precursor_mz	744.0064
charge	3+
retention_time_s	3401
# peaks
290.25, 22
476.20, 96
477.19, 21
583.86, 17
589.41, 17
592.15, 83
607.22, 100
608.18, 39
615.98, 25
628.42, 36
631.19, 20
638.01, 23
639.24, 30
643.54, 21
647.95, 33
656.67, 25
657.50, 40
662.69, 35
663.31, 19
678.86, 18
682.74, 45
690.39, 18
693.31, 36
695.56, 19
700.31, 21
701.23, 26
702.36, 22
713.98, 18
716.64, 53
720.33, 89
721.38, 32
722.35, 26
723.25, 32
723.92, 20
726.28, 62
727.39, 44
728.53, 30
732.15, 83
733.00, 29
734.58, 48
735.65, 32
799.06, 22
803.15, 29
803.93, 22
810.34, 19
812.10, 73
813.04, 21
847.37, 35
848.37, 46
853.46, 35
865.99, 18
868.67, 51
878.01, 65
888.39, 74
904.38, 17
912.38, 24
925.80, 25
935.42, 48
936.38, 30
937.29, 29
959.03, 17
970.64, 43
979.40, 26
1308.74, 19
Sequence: YRGTAGNALM(+15.99)DGASQLMGEN(+0.98)R with an M+1 precursor
Reliability: low
Lower-ranked matches: YRGTAGN(+0.98)ALM(+15.99)DGASQLMGEN(+0.98)R (very low)
Source protein: Fibrinogen beta chain (FGB, P02675); Protein positions: 375-395; Taxon: Homo sapiens; Observed mass: 2228.997 Da (M+1 peak)
Assigned peaks (best match):
- y2, 290.25
- y4, 476.20
- y4 iso1, 477.19
- b11^2+, 583.86
- y5, 607.22
- y5 iso1, 608.18
- b13-17^2+ or b13-18^2+, 639.24
- b13^2+, 647.95
- y12^2+, 663.31
- y6 or b7, 720.33
- b16^2+, 812.10
- y7, 848.37
- b9, 904.38
- y8, 935.42
- y8 iso1, 936.38
- b19^2+, 970.64

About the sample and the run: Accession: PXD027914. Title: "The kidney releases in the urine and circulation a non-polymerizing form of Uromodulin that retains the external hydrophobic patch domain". Sample: Homo sapiens. Conditions of this sample: method: Orbitrap Fusion Lumos, trypsin digest, CID. The peptides come from proteins digested with trypsin. Dissociation method: CID. Expect fragment mass errors of up to 0.5 m/z.